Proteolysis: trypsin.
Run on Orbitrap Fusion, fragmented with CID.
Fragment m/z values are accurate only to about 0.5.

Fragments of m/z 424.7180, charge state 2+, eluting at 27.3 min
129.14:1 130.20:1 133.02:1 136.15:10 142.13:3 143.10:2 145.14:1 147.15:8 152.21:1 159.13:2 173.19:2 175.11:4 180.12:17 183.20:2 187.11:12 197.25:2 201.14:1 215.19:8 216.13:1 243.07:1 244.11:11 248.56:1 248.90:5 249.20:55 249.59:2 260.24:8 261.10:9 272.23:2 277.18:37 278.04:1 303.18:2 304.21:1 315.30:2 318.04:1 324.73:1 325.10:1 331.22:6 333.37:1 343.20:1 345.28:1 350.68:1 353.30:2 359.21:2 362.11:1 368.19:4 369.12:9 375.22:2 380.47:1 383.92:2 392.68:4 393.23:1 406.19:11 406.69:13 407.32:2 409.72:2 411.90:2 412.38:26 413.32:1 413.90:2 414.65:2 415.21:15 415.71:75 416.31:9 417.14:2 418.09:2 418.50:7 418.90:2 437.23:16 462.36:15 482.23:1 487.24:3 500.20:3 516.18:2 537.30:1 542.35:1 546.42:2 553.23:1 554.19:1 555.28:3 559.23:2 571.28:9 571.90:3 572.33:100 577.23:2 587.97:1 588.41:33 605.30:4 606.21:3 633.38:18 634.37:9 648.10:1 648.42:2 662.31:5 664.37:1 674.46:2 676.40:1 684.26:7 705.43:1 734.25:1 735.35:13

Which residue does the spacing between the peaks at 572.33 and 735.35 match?
The distance between the peaks is 163.02, which fits the residue mass of tyrosine (Y), 163.06.

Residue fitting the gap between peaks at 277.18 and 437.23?
For a gap of 160.05, the match is cysteine (C) with carbamidomethylation, with residue mass 160.03.

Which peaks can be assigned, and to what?
y1 +K at 147.15, y2 +P at 244.11, y4 +PA at 412.38, y5 +C[Carbamidomethyl] at 572.33, y6 +Y at 735.35, y6 2+ at 368.19, b2 +LY at 277.18, b3 +C[Carbamidomethyl] at 437.23, b5 +PA at 605.30, y5-NH3 at 555.28, b6-H2O at 684.26, a2 at 249.20, precursor-H2O 2+ at 415.71, immonium Y at 136.15, y4 13C at 413.32

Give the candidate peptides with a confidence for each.
1. LYC[Carbamidomethyl]PAPK (99%)

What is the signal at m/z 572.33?
The signal at m/z 572.33 is annotated y5: the last 5 residues (CPAPK), charge 1+.

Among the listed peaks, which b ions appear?
b2, b3 and b5.

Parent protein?
NADH-cytochrome b5 reductase (AB1Y20_023519, A0AB34JGY7), residues 100 to 106.